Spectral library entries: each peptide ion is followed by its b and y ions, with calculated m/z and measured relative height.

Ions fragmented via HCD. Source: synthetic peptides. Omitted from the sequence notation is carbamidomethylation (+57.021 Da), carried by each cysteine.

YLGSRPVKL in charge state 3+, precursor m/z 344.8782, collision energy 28
132.102 ... 0.32 <y1>
260.197 ... 0.26 <y2>
277.155 ... 0.05 <b2>
350.229 ... 0.05 <y6^2>
378.740 ... 1.00 <y7^2>
435.282 ... 0.43 <y8^2>
456.318 ... 0.05 <y4>
699.451 ... 0.12 <y6>
756.473 ... 0.62 <y7>

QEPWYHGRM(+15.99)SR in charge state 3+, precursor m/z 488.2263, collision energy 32
175.119 ... 0.07 <y1>
258.108 ... 0.10 <b2>
262.151 ... 0.01 <y2>
311.658 ... 0.04 <y5^2>
380.188 ... 0.13 <y6^2>
461.719 ... 0.33 <y7^2>
527.746 ... 0.01 <b8^2>
554.759 ... 0.35 <y8^2>
603.285 ... 1.00 <y9^2>
622.309 ... 0.01 <y5>
667.807 ... 0.04 <y10^2>

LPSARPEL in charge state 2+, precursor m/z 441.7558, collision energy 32
132.102 ... 0.05 <y1>
211.144 ... 0.04 <b2>
358.197 ... 0.05 <y3>
376.208 ... 0.04 <b7^2>
385.214 ... 0.70 <y7^2>
514.298 ... 0.02 <y4>
585.336 ... 0.16 <y5>
672.367 ... 1.00 <y6>
751.410 ... 0.03 <b7>
769.420 ... 0.44 <y7>

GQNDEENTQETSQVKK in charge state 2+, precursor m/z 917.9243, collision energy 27
147.113 ... 0.16 <y1>
186.087 ... 0.33 <b2>
275.208 ... 0.34 <y2>
300.130 ... 0.08 <b3>
374.276 ... 0.15 <y3>
415.157 ... 0.17 <b4>
502.335 ... 0.08 <y4>
544.200 ... 0.12 <b5>
589.367 ... 0.28 <y5>
673.242 ... 0.12 <b6>
690.414 ... 0.39 <y6>
710.849 ... 0.30 <y12^2>
768.363 ... 0.26 <y13^2>
787.285 ... 0.06 <b7>
819.457 ... 0.33 <y7>
825.384 ... 1.00 <y14^2>
888.333 ... 0.09 <b8>
889.414 ... 0.04 <y15^2>
947.516 ... 0.26 <y8>
1048.563 ... 0.35 <y9>
1162.606 ... 0.50 <y10>
1291.649 ... 0.45 <y11>
1420.691 ... 0.25 <y12>
1535.718 ... 0.15 <y13>
1560.641 ... 0.09 <b14>
1649.761 ... 0.17 <y14>

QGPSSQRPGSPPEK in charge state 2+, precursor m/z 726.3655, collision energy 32
147.113 ... 0.18 <y1>
373.208 ... 0.20 <y3>
470.261 ... 1.00 <y4>
541.783 ... 0.10 <y10^2>
633.826 ... 0.58 <y12^2>
653.313 ... 0.23 <b13^2>
662.336 ... 0.43 <y13^2>
711.367 ... 0.21 <y7>
867.468 ... 0.14 <y8>
982.470 ... 0.25 <b10>
995.527 ... 0.11 <y9>
1082.559 ... 0.16 <y10>
1266.644 ... 0.18 <y12>
1323.665 ... 0.11 <y13>

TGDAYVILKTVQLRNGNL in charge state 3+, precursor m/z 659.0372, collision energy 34
132.102 ... 1.00 <y1>
159.076 ... 0.35 <b2>
246.145 ... 0.30 <y2>
274.103 ... 0.44 <b3>
345.140 ... 0.13 <b4>
508.204 ... 0.06 <b5>
571.836 ... 0.09 <y10^2>
573.310 ... 0.10 <y5>
628.378 ... 0.14 <y11^2>
684.920 ... 0.08 <y12^2>
686.394 ... 0.11 <y6>
734.454 ... 0.07 <y13^2>
814.453 ... 0.27 <y7>
851.504 ... 0.11 <y15^2>
913.521 ... 0.24 <y8>
1014.569 ... 0.42 <y9>
1142.664 ... 0.28 <y10>
1255.748 ... 0.16 <y11>

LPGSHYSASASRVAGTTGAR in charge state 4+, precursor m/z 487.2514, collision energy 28
175.119 ... 0.01 <y1>
202.616 ... 0.01 <y4^2>
211.144 ... 0.01 <b2>
246.632 ... 0.01 <b5^2>
303.178 ... 0.01 <y3>
328.164 ... 0.01 <b6^2>
371.680 ... 0.01 <b7^2>
404.225 ... 0.01 <y4>
407.198 ... 0.01 <b8^2>
450.714 ... 0.01 <b9^2>
485.583 ... 0.01 <y15^3>
488.270 ... 0.02 <y10^2>
492.257 ... 0.03 <b5>
523.789 ... 0.03 <y11^2>
531.269 ... 0.03 <y16^3>
560.280 ... 0.03 <y17^3>
562.294 ... 0.01 <y6>
567.305 ... 0.10 <y12^2>
567.617 ... 0.01 <b18^3>
579.287 ... 0.21 <y18^3>
602.823 ... 0.11 <y13^2>
611.638 ... 1.00 <y19^3>
633.331 ... 0.01 <y7>
646.339 ... 0.16 <y14^2>
655.320 ... 0.01 <b6>
721.363 ... 0.01 <b15^2>
727.871 ... 0.07 <y15^2>
732.400 ... 0.01 <y8>
771.887 ... 0.01 <b16^2>
796.400 ... 0.01 <y16^2>
839.916 ... 0.01 <y17^2>
868.427 ... 0.01 <y18^2>

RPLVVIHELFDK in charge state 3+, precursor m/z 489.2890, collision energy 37
147.113 ... 0.32 <y1>
254.161 ... 0.04 <b2>
262.140 ... 0.31 <y2>
367.245 ... 0.24 <b3>
394.701 ... 0.21 <y6^2>
408.266 ... 0.48 <b7^2>
409.208 ... 0.26 <y3>
451.243 ... 0.02 <y7^2>
466.314 ... 0.63 <b4>
472.787 ... 0.69 <b8^2>
522.292 ... 0.22 <y4>
529.329 ... 0.13 <b9^2>
565.382 ... 0.83 <b5>
651.335 ... 0.19 <y5>
678.466 ... 1.00 <b6>
788.394 ... 0.20 <y6>
815.525 ... 0.09 <b7>
901.478 ... 0.05 <y7>
944.568 ... 0.03 <b8>
1000.546 ... 0.02 <y8>

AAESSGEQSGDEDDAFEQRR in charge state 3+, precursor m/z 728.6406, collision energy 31
143.081 ... 0.47 <b2>
175.119 ... 0.04 <y1>
230.143 ... 0.03 <y3^2>
272.124 ... 0.16 <b3>
359.156 ... 0.04 <b4>
403.717 ... 0.11 <y6^2>
459.279 ... 0.04 <y3>
461.230 ... 0.09 <y7^2>
518.744 ... 0.06 <y8^2>
583.265 ... 0.24 <y9^2>
632.252 ... 0.04 <b7>
669.289 ... 0.33 <y11^2>
712.805 ... 0.47 <y12^2>
776.835 ... 0.35 <y13^2>
806.427 ... 0.10 <y6>
841.356 ... 0.24 <y14^2>
869.867 ... 0.85 <y15^2>
913.383 ... 0.81 <y16^2>
921.454 ... 0.06 <y7>
956.899 ... 1.00 <y17^2>
1021.420 ... 0.32 <y18^2>

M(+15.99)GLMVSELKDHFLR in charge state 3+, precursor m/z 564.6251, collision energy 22
175.119 ... 0.03 <y1>
205.064 ... 0.21 <b2>
286.669 ... 0.03 <y4^2>
288.203 ... 0.01 <y2>
318.148 ... 0.44 <b3>
344.182 ... 0.02 <y5^2>
408.230 ... 0.02 <y6^2>
435.271 ... 0.02 <y3>
449.189 ... 0.07 <b4>
464.772 ... 0.15 <y7^2>
503.259 ... 0.01 <b9^2>
529.293 ... 0.04 <y8^2>
548.257 ... 0.05 <b5>
560.772 ... 0.03 <b10^2>
572.330 ... 0.05 <y4>
572.809 ... 0.40 <y9^2>
622.343 ... 0.42 <y10^2>
629.302 ... 0.01 <b11^2>
687.357 ... 0.05 <y5>
687.864 ... 1.00 <y11^2>
702.836 ... 0.01 <b12^2>
744.406 ... 0.20 <y12^2>
759.378 ... 0.01 <b13^2>
764.332 ... 0.01 <b7>
772.916 ... 0.25 <y13^2>
815.452 ... 0.01 <y6>
877.416 ... 0.01 <b8>
928.536 ... 0.01 <y7>
1144.611 ... 0.01 <y9>

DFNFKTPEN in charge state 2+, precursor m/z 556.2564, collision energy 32
133.061 ... 0.85 <y1>
263.103 ... 0.48 <b2>
359.156 ... 1.00 <y3>
377.146 ... 0.28 <b3>
460.204 ... 0.40 <y4>
524.214 ... 0.09 <b4>
588.299 ... 0.53 <y5>
652.309 ... 0.03 <b5>
735.367 ... 0.37 <y6>
753.357 ... 0.20 <b6>
849.410 ... 0.29 <y7>
850.409 ... 0.11 <b7>
979.452 ... 0.06 <b8>

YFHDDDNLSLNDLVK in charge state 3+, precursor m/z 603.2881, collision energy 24
147.113 ... 0.12 <y1>
246.181 ... 0.02 <y2>
311.139 ... 0.02 <b2>
351.213 ... 0.05 <y6^2>
359.265 ... 0.02 <y3>
394.729 ... 0.08 <y7^2>
397.143 ... 0.02 <b6^2>
448.198 ... 0.02 <b3>
451.271 ... 0.03 <y8^2>
454.164 ... 0.11 <b7^2>
474.292 ... 0.04 <y4>
510.707 ... 0.06 <b8^2>
554.223 ... 0.06 <b9^2>
563.225 ... 0.02 <b4>
588.335 ... 0.30 <y5>
678.252 ... 0.02 <b5>
701.419 ... 0.49 <y6>
725.299 ... 0.01 <b12^2>
788.451 ... 1.00 <y7>
793.279 ... 0.05 <b6>
901.535 ... 0.05 <y8>
907.322 ... 0.56 <b7>
1020.406 ... 0.10 <b8>
1107.438 ... 0.04 <b9>

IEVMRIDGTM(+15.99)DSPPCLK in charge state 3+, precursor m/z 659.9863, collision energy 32
147.113 ... 0.22 <y1>
243.134 ... 1.00 <b2>
260.197 ... 0.12 <y2>
307.670 ... 0.11 <y5^2>
315.176 ... 0.03 <b5^2>
342.202 ... 0.11 <b3>
420.228 ... 0.05 <y3>
482.217 ... 0.05 <y8^2>
517.280 ... 0.36 <y4>
614.333 ... 0.94 <y5>
629.344 ... 0.13 <b5>
701.365 ... 0.52 <y6>
742.428 ... 0.05 <b6>
753.358 ... 0.31 <y13^2>
816.392 ... 0.25 <y7>
818.878 ... 0.10 <y14^2>
857.455 ... 0.13 <b7>
868.412 ... 0.32 <y15^2>
914.476 ... 0.07 <b8>
932.934 ... 0.16 <y16^2>
1015.524 ... 0.09 <b9>
1121.497 ... 0.03 <y10>